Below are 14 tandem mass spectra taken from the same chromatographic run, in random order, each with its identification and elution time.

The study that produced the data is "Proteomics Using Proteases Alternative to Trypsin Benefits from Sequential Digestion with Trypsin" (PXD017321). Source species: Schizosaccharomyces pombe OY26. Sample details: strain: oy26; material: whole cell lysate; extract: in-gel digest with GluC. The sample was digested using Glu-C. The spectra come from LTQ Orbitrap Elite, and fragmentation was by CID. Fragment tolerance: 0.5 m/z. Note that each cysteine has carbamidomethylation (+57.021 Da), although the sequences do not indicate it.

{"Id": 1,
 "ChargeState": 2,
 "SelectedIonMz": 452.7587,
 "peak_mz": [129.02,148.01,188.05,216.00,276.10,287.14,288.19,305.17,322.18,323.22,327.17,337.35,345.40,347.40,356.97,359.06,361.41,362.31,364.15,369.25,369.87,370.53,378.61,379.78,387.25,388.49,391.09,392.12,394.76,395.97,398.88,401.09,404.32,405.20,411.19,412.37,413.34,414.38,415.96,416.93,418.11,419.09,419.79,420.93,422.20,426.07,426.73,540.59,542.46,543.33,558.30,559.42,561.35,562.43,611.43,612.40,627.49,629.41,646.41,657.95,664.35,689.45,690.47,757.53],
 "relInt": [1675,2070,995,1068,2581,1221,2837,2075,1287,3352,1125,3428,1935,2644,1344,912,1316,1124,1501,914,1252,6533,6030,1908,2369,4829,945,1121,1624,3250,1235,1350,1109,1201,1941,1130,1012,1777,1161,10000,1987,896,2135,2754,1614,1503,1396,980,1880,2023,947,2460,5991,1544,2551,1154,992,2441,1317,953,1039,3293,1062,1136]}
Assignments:
ion	m/z
y1	148.01
a2	188.05
y2	276.10
b3-NH3	327.17
y6++	345.40
y7++	395.97
y5-H2O	543.33
b5	558.30
y5	561.35
y5 isotope	562.43
b6	629.41
y6	689.45
y6 isotope	690.47
b7	757.53
Candidate: NTKLTAKE
Estimated probability: 99%
Retention time: 28.7 min

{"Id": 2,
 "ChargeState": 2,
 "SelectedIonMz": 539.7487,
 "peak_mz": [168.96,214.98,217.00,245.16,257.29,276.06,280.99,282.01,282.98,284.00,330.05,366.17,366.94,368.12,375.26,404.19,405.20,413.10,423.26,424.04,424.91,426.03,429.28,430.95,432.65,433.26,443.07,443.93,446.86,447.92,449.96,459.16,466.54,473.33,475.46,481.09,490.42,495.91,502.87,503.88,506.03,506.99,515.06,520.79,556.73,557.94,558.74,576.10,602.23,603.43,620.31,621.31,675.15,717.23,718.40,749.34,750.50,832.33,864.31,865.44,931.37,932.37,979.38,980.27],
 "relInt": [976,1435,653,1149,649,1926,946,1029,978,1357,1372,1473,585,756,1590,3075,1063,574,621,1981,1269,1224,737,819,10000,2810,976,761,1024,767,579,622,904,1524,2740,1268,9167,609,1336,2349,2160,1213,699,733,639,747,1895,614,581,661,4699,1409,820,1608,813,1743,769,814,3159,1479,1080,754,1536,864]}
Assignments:
ion	m/z
b2	214.98
y2	276.06
b3	330.05
y6++	375.26
y3	404.19
y3 isotope	405.20
y7++	432.65
b4	459.16
y8++	490.42
y5-H2O	602.23
y5	620.31
y5 isotope	621.31
b6	675.15
y6	749.34
y6 isotope	750.50
y7	864.31
y7 isotope	865.44
b8	931.37
b8 isotope	932.37
y8	979.38
y8 isotope	980.27
Candidate: VDDESEKKE
Estimated probability: 99%
Retention time: 24.8 min

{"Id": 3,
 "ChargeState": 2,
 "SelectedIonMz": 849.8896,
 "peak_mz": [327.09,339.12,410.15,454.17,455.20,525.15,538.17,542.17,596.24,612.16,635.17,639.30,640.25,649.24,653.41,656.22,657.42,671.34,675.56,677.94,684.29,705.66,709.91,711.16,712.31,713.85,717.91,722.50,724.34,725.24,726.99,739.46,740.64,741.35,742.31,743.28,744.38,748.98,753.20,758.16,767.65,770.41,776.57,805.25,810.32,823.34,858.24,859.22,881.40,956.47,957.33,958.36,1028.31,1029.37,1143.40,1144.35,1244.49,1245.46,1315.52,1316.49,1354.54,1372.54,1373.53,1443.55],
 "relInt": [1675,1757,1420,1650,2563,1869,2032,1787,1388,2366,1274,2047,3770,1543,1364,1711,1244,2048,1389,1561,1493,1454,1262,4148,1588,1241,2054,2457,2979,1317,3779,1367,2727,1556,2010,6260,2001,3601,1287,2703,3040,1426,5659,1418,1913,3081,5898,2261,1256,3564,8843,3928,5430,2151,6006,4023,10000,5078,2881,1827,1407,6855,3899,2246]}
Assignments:
ion	m/z
b4	327.09
b6	455.20
y4-NH3	525.15
b7-H2O	538.17
y4	542.17
y5	656.22
b8	671.34
y14++	722.50
b9-H2O	724.34
b9	742.31
y6	743.28
y6 isotope	744.38
b16++	776.57
b10-H2O	823.34
y7	858.24
y7 isotope	859.22
b11	956.47
y8	957.33
y8 isotope	958.36
y9	1028.31
y9 isotope	1029.37
y10	1143.40
y10 isotope	1144.35
y11	1244.49
y11 isotope	1245.46
y12	1315.52
y12 isotope	1316.49
y13-H2O	1354.54
y13	1372.54
y13 isotope	1373.53
y14	1443.55
Candidate: ALAAGATDAVDSNHWAE
Estimated probability: 99%
Retention time: 76.8 min

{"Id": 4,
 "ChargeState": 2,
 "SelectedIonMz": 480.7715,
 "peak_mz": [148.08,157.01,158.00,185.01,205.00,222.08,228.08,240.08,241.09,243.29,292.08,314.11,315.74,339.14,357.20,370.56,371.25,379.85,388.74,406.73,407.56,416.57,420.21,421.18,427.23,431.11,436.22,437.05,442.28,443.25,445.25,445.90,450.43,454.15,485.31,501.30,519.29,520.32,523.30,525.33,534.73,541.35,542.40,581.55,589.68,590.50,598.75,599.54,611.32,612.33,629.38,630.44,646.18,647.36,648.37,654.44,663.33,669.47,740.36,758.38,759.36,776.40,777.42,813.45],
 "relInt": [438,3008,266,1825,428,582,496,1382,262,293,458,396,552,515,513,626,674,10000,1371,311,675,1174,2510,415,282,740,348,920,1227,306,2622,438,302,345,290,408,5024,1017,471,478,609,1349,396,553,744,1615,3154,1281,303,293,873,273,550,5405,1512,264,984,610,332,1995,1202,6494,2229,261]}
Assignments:
ion	m/z
y1	148.08
a2	157.01
b2	185.01
y2	205.00
y3	292.08
b3	314.11
y7-H2O++	379.85
y7++	388.74
y4	420.21
y4 isotope	421.18
b4	442.28
b4 isotope	443.25
y8++	445.25
y5-H2O	501.30
y5	519.29
y5 isotope	520.32
b5-H2O	523.30
b5	541.35
b5 isotope	542.40
y6-H2O	629.38
y6	647.36
y6 isotope	648.37
b6	669.47
y7-H2O	758.38
y7	776.40
y7 isotope	777.42
b8	813.45
Candidate: AIEKVKSGE
Estimated probability: 99%
Retention time: 29.7 min

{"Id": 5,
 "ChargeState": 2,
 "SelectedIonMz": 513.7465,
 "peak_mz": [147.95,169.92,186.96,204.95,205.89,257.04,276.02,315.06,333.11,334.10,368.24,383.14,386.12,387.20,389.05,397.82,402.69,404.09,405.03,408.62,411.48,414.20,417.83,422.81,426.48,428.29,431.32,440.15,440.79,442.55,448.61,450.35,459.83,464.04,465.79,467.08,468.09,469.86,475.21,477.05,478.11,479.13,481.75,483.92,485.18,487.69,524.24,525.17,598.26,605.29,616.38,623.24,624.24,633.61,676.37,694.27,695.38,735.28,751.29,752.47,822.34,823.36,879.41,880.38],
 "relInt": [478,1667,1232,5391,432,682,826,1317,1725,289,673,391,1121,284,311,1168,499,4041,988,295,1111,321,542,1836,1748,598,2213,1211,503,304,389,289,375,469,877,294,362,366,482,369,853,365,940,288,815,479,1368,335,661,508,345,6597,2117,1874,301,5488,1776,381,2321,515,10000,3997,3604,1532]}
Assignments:
ion	m/z
y1	147.95
y2-H2O	186.96
y2	204.95
y3	276.02
y4-H2O	315.06
y4	333.11
a4	383.14
y5-H2O	386.12
y5-H2O isotope	387.20
y5	404.09
y5 isotope	405.03
b10++	440.15
y6-H2O	485.18
b5	524.24
b5 isotope	525.17
y7-H2O	598.26
b6-H2O	605.29
y7	616.38
b6	623.24
b6 isotope	624.24
b7-H2O	676.37
b7	694.27
b7 isotope	695.38
y8-H2O	735.28
b8	751.29
b8 isotope	752.47
b9	822.34
b9 isotope	823.36
b10	879.41
b10 isotope	880.38
Candidate: SGEHIVAGAGE
Estimated probability: 99%
Retention time: 45.1 min

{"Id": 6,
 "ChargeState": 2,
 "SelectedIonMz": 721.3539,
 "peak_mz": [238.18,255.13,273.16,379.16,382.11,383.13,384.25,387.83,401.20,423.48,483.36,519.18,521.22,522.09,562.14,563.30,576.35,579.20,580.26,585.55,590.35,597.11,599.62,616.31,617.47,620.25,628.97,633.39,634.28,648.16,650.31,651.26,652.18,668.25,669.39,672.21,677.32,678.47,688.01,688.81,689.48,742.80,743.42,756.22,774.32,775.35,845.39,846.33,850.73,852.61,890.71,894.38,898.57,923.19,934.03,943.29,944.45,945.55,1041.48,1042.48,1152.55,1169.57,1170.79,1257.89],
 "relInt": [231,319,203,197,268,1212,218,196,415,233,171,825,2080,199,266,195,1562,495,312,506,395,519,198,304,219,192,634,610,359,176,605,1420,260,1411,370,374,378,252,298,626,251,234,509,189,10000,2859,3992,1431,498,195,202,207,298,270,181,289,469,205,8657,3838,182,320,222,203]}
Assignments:
ion	m/z
b3-H2O	255.13
b3	273.16
b4-H2O	383.13
b4	401.20
y4	519.18
y10++	521.22
y11-H2O++	576.35
b6-H2O	579.20
y5	590.35
y12++	628.97
b7-H2O	650.31
b7-NH3	651.26
b7-NH3 isotope	652.18
b7	668.25
b7 isotope	669.39
y6	677.32
y7	774.32
y7 isotope	775.35
y8	845.39
y8 isotope	846.33
y9	944.45
y9 isotope	945.55
y10	1041.48
y10 isotope	1042.48
y11-NH3	1152.55
y11	1169.57
Candidate: NASQPVAPSASQRE
Estimated probability: 99%
Retention time: 43.0 min

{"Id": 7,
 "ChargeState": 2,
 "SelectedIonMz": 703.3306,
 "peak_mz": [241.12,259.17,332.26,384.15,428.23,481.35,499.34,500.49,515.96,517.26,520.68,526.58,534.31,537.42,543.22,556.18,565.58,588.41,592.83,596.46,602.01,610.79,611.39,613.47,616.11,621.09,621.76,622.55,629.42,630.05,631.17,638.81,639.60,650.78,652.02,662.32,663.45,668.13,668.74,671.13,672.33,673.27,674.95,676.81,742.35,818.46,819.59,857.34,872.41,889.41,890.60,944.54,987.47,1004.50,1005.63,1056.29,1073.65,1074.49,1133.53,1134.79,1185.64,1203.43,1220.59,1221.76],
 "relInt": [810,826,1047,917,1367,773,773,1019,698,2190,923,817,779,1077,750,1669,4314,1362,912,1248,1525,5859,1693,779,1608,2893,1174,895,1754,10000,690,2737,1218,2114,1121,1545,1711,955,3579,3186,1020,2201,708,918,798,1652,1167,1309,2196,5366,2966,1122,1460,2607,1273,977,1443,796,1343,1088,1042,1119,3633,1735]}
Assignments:
ion	m/z
y2-H2O	259.17
b4-H2O	384.15
b5-H2O	499.34
b5	517.26
y4	534.31
b10++	565.58
b6	588.41
y10++	610.79
b11++	630.05
y5-NH3	673.27
y11++	674.95
y6	818.46
b8 or y7-NH3	872.41
y7	889.41
y7 isotope	890.60
y8-NH3	987.47
y8	1004.50
y8 isotope	1005.63
y9	1133.53
y10	1220.59
y10 isotope	1221.76
Candidate: GKSEDAKRQEEE
Estimated probability: 99%
Retention time: 23.7 min

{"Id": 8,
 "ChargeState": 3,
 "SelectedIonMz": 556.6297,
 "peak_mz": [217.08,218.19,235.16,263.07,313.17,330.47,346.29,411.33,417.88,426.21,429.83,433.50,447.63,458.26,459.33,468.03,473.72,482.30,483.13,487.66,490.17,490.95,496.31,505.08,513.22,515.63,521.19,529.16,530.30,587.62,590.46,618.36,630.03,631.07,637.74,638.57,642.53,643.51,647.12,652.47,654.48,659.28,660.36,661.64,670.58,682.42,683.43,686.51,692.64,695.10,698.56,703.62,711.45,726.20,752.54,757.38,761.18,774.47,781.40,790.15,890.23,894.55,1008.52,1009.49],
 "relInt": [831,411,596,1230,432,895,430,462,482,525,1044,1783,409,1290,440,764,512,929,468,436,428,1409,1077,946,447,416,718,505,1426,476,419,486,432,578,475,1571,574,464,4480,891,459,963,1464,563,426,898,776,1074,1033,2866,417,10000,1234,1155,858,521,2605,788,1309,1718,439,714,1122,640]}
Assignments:
ion	m/z
y4++	217.08
a2	235.16
b2	263.07
y3	346.29
b4	490.17
b8++	505.08
y5-NH3	530.30
y11++	647.12
y6	660.36
y12++	703.62
b12++	726.20
y7-NH3	757.38
y13++	761.18
y7	774.47
b6	781.40
b13++	790.15
b7	894.55
b8	1008.52
b8 isotope	1009.49
Candidate: FDINKYLNINSKQA
Estimated probability: 99%
Retention time: 87.6 min

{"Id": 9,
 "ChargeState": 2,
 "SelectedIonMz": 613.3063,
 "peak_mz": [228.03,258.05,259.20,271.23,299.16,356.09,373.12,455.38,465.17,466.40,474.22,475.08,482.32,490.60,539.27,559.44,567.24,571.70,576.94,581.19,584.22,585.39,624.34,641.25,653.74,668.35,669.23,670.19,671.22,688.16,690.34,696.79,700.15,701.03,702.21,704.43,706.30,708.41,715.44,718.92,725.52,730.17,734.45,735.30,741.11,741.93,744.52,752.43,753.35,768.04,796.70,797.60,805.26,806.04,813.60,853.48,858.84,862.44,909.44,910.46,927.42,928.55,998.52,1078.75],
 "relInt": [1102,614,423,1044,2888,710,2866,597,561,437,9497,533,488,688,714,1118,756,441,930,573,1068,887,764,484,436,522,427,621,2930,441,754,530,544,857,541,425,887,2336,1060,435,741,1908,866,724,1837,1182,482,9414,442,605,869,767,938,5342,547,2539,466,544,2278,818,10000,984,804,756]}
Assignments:
ion	m/z
b3	228.03
y2-H2O	258.05
a4	271.23
b4	299.16
y3-NH3	356.09
y3	373.12
y4	474.22
y4 isotope	475.08
y5-H2O	584.22
b7	624.34
y6	715.44
b8-H2O	734.45
b8	752.43
b8 isotope	753.35
b9	853.48
y8-H2O	909.44
y8-H2O isotope	910.46
y8	927.42
y8 isotope	928.55
y9	998.52
Candidate: GGIAPDLQTPQE
Estimated probability: 99%
Retention time: 83.1 min

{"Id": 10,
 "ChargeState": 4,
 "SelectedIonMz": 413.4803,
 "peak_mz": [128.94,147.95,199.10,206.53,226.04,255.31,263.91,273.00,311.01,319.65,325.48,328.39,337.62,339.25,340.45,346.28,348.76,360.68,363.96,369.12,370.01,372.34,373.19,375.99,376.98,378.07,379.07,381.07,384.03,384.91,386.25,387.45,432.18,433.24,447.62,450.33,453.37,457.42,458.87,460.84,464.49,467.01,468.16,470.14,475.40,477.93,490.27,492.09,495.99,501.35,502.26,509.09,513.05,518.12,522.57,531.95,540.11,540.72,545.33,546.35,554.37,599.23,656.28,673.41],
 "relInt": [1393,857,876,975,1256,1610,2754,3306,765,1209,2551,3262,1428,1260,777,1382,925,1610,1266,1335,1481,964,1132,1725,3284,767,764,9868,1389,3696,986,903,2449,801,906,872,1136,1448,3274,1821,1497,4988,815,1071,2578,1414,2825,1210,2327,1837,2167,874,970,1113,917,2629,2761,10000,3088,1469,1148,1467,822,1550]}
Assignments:
ion	m/z
y1	147.95
b3	372.34
y3	432.18
y3 isotope	433.24
y7++	467.01
y8++	540.72
y4	545.33
y4 isotope	546.35
y5	673.41
Candidate: DKKSIFMKQIRQE
Estimated probability: 99%
Retention time: 48.2 min

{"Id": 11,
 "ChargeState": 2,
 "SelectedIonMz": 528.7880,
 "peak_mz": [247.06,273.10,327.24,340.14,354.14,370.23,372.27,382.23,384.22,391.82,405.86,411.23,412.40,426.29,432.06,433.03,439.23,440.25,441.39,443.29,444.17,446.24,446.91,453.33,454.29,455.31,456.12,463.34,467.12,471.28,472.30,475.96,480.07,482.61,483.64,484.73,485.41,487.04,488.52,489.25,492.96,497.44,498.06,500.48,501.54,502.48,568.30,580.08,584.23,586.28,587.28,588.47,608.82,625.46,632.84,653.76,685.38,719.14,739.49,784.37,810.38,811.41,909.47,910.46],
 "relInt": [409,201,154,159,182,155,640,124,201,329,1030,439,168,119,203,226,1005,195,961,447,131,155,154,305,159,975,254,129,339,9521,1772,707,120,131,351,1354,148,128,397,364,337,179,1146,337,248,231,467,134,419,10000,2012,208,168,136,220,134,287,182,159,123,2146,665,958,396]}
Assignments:
ion	m/z
y2	247.06
b3	273.10
b4	372.27
b10++	405.86
y5	432.06
a5	443.29
b5-H2O	453.33
b11++	455.31
b5	471.28
b5 isotope	472.30
y6	489.25
y7	586.28
y7 isotope	587.28
y8	685.38
b10	810.38
b10 isotope	811.41
b11	909.47
b11 isotope	910.46
Candidate: SGKVVPGGGAVE
Estimated probability: 99%
Retention time: 46.2 min

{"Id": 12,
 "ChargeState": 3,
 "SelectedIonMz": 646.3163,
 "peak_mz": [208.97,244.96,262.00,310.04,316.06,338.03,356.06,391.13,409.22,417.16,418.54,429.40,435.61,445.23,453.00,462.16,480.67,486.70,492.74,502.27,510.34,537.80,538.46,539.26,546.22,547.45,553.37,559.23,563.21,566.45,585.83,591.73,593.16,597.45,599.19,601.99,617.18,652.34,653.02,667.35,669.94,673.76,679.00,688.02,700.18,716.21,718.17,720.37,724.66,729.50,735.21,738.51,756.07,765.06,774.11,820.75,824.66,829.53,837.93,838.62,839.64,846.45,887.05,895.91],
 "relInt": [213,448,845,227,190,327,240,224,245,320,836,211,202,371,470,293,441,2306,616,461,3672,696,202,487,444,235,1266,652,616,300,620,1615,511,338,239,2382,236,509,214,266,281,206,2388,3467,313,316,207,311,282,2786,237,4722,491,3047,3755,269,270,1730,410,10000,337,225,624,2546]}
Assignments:
ion	m/z
b2	208.97
y2	262.00
y3	391.13
b9++	418.54
y4	462.16
b6	539.26
y5	563.21
b14++	601.99
b7	667.35
b16-H2O++	679.00
b16++	688.02
b17-H2O++	729.50
y7	735.21
b17++	738.51
b18-H2O++	765.06
b18++	774.11
y18++ or b19-H2O++	829.53
b19++	838.62
b20++	895.91
Candidate: HAAGTTKPAPAAGATATAENE
Estimated probability: 99%
Retention time: 40.4 min

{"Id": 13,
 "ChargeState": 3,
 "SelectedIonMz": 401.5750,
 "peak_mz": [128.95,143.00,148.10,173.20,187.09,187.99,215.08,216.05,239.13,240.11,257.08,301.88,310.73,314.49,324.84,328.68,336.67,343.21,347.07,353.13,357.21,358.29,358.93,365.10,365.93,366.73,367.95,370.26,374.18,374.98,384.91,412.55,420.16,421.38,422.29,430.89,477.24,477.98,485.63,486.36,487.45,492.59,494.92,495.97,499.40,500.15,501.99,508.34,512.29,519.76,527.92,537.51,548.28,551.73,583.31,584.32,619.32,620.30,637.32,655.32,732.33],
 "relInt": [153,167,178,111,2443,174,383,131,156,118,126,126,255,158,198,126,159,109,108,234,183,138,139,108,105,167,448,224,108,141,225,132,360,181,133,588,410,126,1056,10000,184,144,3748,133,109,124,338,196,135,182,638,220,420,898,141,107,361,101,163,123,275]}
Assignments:
ion	m/z
a2	187.09
b2	215.08
y4	420.16
y8++	430.89
y9-H2O++	485.63
y9++	494.92
y5	548.28
y10++	551.73
y6	619.32
y6 isotope	620.30
y7	732.33
Candidate: TIQKIAKSKGE
Estimated probability: 99%
Retention time: 29.6 min

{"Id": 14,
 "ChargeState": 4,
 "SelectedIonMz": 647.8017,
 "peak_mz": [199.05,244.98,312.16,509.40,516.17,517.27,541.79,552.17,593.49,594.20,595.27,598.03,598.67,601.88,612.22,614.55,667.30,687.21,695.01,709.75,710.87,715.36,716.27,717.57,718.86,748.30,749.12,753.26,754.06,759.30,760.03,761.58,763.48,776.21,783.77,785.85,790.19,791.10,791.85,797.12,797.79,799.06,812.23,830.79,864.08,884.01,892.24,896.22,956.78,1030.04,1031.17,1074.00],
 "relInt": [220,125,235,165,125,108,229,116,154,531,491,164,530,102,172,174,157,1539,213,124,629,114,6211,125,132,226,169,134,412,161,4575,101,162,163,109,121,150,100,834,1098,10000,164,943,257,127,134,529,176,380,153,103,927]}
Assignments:
ion	m/z
b2	199.05
b3	312.16
y14+++	541.79
y17+++	687.21
y12++	695.01
y18+++	716.27
y19+++	760.03
y20-NH3+++ or y20-H2O+++	791.85
y20+++	797.79
y14++	812.23
y15++	892.24
y16++	956.78
Candidate: VVLMSFECPHCGFKNAQVQHAE
Estimated probability: 98%
Retention time: 73.0 min